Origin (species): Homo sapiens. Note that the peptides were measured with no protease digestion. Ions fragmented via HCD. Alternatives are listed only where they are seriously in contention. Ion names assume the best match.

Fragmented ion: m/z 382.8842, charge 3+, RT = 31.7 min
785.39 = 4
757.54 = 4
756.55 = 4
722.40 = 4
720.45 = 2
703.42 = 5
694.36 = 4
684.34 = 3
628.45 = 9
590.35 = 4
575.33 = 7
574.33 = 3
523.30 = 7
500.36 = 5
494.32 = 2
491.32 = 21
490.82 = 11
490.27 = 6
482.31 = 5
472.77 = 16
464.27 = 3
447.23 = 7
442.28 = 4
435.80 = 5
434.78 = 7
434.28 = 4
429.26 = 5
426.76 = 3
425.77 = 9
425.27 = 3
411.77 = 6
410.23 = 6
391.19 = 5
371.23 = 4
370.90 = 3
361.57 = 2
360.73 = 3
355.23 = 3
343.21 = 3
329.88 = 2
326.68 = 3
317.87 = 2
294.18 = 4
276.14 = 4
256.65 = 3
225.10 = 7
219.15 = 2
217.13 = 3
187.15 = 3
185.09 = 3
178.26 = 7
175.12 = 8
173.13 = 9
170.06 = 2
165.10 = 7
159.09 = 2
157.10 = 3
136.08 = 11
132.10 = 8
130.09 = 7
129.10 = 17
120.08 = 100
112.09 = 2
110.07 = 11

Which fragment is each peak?
| m/z | ion |
|---|---|
| 175.12 | y1 +R |
| 720.45 | y5 |
| 360.73 | y5(2+) |
| 429.26 | y6(2+) +H |
| 472.77 | y7(2+) +S |
| 523.30 | y8(2+) +T |
| 590.35 | y4-NH3 |
| 703.42 | y5-NH3 |
| 464.27 | y7-NH3(2+) |
| 185.09 | b2-H2O |
| 110.07 | imm H |
| 112.09 | imm R-NH3 |
| 136.08 | imm Y |

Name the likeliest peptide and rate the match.
- TTSHLLRYR (confidence 0.99)

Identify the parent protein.
Histone-lysine N-methyltransferase 2A (KMT2A, Q03164), residues 1656 to 1664.